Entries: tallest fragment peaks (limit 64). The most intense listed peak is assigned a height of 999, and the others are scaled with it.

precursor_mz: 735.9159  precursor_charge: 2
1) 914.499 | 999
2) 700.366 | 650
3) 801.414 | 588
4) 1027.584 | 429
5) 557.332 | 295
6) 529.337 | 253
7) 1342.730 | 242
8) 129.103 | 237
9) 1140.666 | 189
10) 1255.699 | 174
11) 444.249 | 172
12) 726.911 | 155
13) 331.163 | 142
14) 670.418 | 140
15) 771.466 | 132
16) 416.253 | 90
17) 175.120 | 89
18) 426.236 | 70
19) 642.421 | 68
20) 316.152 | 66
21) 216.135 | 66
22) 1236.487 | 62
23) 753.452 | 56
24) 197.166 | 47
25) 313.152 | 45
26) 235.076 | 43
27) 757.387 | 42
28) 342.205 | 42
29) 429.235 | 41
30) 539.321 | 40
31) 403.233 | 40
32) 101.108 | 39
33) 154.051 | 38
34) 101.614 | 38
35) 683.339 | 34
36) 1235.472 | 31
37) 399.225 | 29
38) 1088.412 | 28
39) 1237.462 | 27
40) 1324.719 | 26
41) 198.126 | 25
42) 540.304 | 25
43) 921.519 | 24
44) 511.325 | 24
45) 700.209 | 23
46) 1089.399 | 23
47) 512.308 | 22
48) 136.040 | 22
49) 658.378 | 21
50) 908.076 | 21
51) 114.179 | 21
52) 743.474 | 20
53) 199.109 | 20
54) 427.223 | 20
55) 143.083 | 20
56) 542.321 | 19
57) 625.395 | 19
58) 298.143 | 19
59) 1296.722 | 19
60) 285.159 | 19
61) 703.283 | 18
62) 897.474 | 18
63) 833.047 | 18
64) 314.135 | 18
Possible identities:
1) KSDLILTPAEVER [99%]
Modifications: none; Calculated mass: 1469.8090 Da; Precursor error: +5.6 ppm; Matched intensity: 86%; Cleavages seen: 9 of 12; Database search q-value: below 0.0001; Organism: Acididesulfobacillus acetoxydans; Residues the ladder does not order: P8-E10, V11-E12
Fragment assignments:
- a1, 101.11
- y1, 175.12
- b2-H2O, 198.13
- b2-NH3, 199.11
- b2, 216.14
- internal-PAE, 298.14
- b3-H2O, 313.15
- b3-NH3, 314.14
- internal-SDL, 316.15
- b3, 331.16
- internal-DLI, 342.21
- y3, 403.23
- a4, 416.25
- b4-H2O, 426.24
- b4-NH3, 427.22
- internal-SDLI, 429.24
- b4, 444.25
- a5, 529.34
- b5-H2O, 539.32
- b5-NH3, 540.30
- b5, 557.33
- a6, 642.42
- b6, 670.42
- y6-NH3, 683.34
- y6, 700.37
- precursor-H2O++, 726.91
- a7, 743.47
- b7-H2O, 753.45
- b7, 771.47
- y7, 801.41
- y8-NH3, 897.47
- y8, 914.50
- y9, 1027.58
- y10, 1140.67
- y11, 1255.70
- b12, 1296.72
- y12-H2O, 1324.72
- y12, 1342.73

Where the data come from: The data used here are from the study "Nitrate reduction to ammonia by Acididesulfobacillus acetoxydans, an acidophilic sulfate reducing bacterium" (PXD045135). Taxonomy: Acididesulfobacillus acetoxydans. Conditions of this sample: strain: DSM 29876; material: cells; medium: anoxic basal medium with glycerol and yeast extract; time: mid-exponential phase; treatment: nitrate as electron acceptor (20 mM nitrate). Proteins were subjected to digestion with trypsin. Instrument: Orbitrap Exploris 480, HCD.